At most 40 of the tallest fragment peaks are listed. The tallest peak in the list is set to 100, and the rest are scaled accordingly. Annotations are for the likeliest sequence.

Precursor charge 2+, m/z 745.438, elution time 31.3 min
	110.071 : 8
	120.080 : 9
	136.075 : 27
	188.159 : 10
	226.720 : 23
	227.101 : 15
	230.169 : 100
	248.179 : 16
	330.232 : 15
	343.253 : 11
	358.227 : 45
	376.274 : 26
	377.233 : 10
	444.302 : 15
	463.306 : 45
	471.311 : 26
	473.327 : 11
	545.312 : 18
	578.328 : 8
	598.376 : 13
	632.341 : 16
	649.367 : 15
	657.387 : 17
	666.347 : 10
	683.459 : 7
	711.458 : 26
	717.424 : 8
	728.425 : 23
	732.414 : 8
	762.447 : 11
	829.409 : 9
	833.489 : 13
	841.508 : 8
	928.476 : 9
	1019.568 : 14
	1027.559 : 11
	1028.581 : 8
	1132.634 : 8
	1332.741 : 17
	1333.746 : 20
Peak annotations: {"376.274": "y1", "463.306": "y2", "578.328": "y3", "649.367": "y4", "762.447": "y5", "833.489": "y6", "1019.568": "y7", "1132.634": "y8", "358.227": "b1", "471.311": "b2", "657.387": "b3", "728.425": "b4", "841.508": "b5", "1027.559": "b7", "632.341": "y4-NH3", "330.232": "a1", "230.169": "tag ion"}
Shortlist:
1) [TMT6plex]-QIWAIADSK[TMT6plex] (near certain, 99%)
PTMs: a TMT 6/10/11-plex tag on the N-terminus and a TMT 6/10/11-plex tag on K9
Theoretical neutral mass: 1488.8706 Da
Matched intensity: 57%
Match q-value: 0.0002
Observed mass: 1488.861 Da

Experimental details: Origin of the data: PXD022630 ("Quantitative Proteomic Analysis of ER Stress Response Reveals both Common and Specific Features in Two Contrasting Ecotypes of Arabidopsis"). The sample was sourced from Arabidopsis thaliana. Experimental condition: material: whole seedlings. Cleavage enzyme: trypsin. Acquired on Q Exactive with HCD.